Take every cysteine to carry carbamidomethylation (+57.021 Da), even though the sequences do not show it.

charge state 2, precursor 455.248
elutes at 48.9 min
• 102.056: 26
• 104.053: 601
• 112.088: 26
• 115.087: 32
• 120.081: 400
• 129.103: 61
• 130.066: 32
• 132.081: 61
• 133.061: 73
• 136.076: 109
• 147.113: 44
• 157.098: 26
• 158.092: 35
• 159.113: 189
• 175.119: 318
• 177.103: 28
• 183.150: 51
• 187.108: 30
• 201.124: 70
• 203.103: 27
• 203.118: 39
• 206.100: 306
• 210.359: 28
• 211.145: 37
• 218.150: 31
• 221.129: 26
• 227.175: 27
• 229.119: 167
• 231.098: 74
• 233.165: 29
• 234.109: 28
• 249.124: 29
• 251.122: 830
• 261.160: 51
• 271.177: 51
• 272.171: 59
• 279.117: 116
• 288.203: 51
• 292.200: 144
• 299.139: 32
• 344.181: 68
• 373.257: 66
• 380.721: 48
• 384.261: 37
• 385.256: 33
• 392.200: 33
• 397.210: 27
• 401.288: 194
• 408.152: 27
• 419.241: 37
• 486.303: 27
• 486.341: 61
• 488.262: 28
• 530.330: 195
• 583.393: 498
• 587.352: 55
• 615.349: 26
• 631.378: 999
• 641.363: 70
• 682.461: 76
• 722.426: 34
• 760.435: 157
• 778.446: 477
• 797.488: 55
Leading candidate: MFTELLR
Chance of being right: 99%
Other possibilities: none close
Formula: C41H68N10O11S; Theoretical neutral mass: 908.4790 Da; Share of listed intensity explained: 62%; Cleavages seen: 6 of 6; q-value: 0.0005; Observed mass: 908.481 Da; Order not fixed by the main ion series: none
Marked peaks: 102.056 -> E immonium; 104.053 -> M immonium; 112.088 -> R-NH3 immonium; 120.081 -> F immonium; 158.092 -> y1-NH3; 175.119 -> y1; 203.103 -> int TE-CO; 221.129 -> int FT-CO; 227.175 -> int LL; 231.098 -> int TE; 249.124 -> int FT; 251.122 -> a2; 271.177 -> y2-NH3; 279.117 -> b2; 288.203 -> y2; 344.181 -> int TEL; 380.721 -> y6-H2O²⁺; 384.261 -> y3-NH3; 401.288 -> y3; 530.330 -> y4; 631.378 -> y5; 760.435 -> y6-H2O; 778.446 -> y6
Apparently also in the isolation window: LDVPIVVR [z=2] - 229.119 -> b2; 373.257 -> y3; 486.341 -> y4; 583.393 -> y5; 682.461 -> y6; 797.488 -> y7

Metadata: The biological material was derived from Actinia fragacea. The sample: extract: SDT buffer protein extract, trypsin digest. The protein sample was treated with trypsin for digestion. Spectra were acquired by HCD fragmentation; the instrument was Q Exactive HF.